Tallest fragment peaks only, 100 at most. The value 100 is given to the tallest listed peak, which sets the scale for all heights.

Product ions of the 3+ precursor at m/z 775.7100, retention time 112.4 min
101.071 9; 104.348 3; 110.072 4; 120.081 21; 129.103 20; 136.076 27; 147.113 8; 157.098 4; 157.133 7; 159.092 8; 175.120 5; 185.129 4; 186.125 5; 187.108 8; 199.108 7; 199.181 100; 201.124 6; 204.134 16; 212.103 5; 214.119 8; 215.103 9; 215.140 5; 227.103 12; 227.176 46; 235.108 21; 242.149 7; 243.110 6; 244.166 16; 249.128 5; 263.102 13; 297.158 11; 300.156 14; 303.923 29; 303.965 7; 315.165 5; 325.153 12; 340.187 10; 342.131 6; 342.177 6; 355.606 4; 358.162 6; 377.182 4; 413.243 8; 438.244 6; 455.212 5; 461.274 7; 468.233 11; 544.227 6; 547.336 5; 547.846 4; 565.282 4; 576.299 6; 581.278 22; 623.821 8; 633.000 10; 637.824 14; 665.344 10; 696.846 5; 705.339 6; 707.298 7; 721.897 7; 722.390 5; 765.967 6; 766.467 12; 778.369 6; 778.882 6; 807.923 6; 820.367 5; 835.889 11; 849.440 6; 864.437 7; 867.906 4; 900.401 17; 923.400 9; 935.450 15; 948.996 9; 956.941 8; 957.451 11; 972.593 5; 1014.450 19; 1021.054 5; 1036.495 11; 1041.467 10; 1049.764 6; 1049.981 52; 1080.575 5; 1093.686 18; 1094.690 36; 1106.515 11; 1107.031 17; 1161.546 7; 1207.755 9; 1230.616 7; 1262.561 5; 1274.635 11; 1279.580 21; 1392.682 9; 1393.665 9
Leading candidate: ILADLEDYLNELW[Dioxidation]EDKEGK 0.90
Chemical formula: C103H157N23O38
Backbone bonds with an ion: 16 of 18
From protein: Eukaryotic translation initiation factor 3 subunit C (Eif3c, Q8R1B4)
Protein positions: 109-127
Taxon: Mus musculus
Measured neutral mass: 2324.108 Da
Ions assigned:
* 129.103 = y1-H2O
* 136.076 = Y immonium
* 147.113 = y1
* 159.092 = W immonium
* 186.125 = y2-H2O
* 187.108 = y2-NH3
* 199.181 = a2
* 204.134 = y2
* 227.176 = b2
* 300.156 = LAD internal
* 315.165 = y3-H2O
* 358.162 = DLE internal
* 413.243 = b4
* 461.274 = y4
* 576.299 = y5
* 696.846 = y11^2+
* 705.339 = y6
* 778.369 = y12^2+
* 835.889 = y13^2+
* 900.401 = y14^2+
* 923.400 = y7
* 956.941 = y15^2+
* 957.451 = y15^2+ 13C
* 1014.450 = y16^2+
* 1036.495 = y8
* 1041.467 = y17-NH3^2+
* 1049.981 = y17^2+
* 1106.515 = y18^2+
* 1262.561 = y10-NH3
* 1279.580 = y10
* 1392.682 = y11

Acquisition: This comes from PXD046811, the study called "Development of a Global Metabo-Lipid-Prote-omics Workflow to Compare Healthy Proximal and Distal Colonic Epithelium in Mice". Organism of origin: Mus musculus. Sample details: genotype: wild type; health: healthy. The sample was digested using trypsin. The instrument was Q Exactive HF-X, and the fragmentation method was HCD.